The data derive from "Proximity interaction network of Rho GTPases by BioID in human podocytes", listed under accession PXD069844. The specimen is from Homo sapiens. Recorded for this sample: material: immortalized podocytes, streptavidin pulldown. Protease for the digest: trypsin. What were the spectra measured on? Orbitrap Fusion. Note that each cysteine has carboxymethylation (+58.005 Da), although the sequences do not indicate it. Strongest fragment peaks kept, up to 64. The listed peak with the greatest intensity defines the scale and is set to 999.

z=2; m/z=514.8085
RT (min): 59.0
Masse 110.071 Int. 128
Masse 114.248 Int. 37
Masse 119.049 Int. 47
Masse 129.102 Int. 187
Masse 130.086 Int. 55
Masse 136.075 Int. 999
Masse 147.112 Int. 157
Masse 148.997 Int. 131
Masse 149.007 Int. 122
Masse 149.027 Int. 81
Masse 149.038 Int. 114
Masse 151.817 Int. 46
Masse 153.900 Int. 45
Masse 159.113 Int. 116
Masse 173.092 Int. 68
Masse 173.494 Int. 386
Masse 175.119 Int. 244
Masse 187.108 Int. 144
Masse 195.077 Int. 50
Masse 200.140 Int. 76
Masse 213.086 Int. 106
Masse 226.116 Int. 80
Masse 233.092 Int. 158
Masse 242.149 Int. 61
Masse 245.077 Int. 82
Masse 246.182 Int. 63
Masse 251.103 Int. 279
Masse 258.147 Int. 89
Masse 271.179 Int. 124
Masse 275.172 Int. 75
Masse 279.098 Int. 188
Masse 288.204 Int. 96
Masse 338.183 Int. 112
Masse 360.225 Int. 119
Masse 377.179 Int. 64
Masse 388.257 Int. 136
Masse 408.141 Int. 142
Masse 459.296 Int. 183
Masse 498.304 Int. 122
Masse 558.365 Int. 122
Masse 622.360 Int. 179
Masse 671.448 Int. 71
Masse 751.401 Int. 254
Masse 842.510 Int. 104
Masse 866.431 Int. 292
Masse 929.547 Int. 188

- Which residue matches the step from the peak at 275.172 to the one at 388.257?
  They sit 113.085 apart, and that matches leucine or isoleucine (L/I) (residue mass 113.084).

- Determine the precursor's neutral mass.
  The value is 1027.602 Da, the product of (m/z − 1.00728) and 2.

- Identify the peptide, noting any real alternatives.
  VSGNLAVIQK [near certain, 99%]

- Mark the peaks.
  y(1) = 147.11; y(2) = 275.17; y(3) = 388.26; y(5) = 558.37; y(6) = 671.45; y(8) = 842.51; y(9) = 929.55; b(2) = 187.11; y(1)-H2O = 129.10; y(1)-NH3 = 130.09; y(2)-NH3 = 258.15; b(3)-H2O = 226.12; a(2) = 159.11
Probably mixed in: YDEYVNVK (2+, m/z 515.25): y(2) = 246.18; b(2) = 279.10; y(3) = 360.23; b(3) = 408.14; y(4) = 459.30; y(5) = 622.36; y(6) = 751.40; y(7) = 866.43